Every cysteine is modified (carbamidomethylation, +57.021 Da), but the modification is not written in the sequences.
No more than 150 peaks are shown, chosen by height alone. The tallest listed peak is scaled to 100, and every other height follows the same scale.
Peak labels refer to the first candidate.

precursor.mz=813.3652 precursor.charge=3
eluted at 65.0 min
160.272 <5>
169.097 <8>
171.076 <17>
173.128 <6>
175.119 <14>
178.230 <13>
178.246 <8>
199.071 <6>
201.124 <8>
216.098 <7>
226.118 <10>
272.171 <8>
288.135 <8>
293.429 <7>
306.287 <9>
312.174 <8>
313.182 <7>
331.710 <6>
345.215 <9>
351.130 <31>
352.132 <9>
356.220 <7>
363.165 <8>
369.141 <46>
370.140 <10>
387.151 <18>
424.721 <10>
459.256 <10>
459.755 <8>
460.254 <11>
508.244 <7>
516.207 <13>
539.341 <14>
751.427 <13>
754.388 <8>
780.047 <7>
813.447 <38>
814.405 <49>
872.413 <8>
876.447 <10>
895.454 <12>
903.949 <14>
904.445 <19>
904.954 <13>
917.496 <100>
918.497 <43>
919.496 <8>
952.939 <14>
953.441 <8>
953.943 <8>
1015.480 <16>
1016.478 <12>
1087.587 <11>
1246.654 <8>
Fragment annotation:
- a2, 171.076
- y1, 175.119
- b2, 199.071
- int(SAG), 216.098
- y2, 312.174
- int(TFGG), 363.165
- b4-H2O, 369.141
- b4, 387.151
- y8-H3PO4²⁺, 459.256
- y8-H3PO4²⁺ isotope, 459.755
- y8²⁺, 508.244
- b5-H2O, 516.207
- y4, 539.341
- y6, 751.427
- y19-H3PO4²⁺, 903.949
- y19-H3PO4²⁺ isotope, 904.445
- y19-H3PO4²⁺ 2nd isotope, 904.954
- y8-H3PO4, 917.496
- y8-H3PO4 isotope, 918.497
- y8-H3PO4 2nd isotope, 919.496
- y19²⁺, 952.939
- y19²⁺ isotope, 953.441
- y19²⁺ 2nd isotope, 953.943
- y8, 1015.480
- y8 isotope, 1016.478
- y10-H3PO4, 1087.587
Peptide call: [Gln->pyro-Glu]-QSSTFGGADGGFSAGIPS[Phospho]PDKVHR (0.90)
Precursor error: +1.6 ppm; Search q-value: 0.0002; Neutral mass: 2437.074 Da

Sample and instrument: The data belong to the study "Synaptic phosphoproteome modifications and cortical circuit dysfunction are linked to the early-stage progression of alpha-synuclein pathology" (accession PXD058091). The origin of the sample is Mus musculus. Conditions of this sample: strain: C57; material: sensorimotor cortex homogenate; treatment: alpha-synuclein preformed fibrils; time: 3 months post-injection; extract: phosphopeptide enrichment (PolyMAC). Digestion of the proteins employed trypsin. Which instrument and fragmentation? Orbitrap Fusion Lumos and HCD.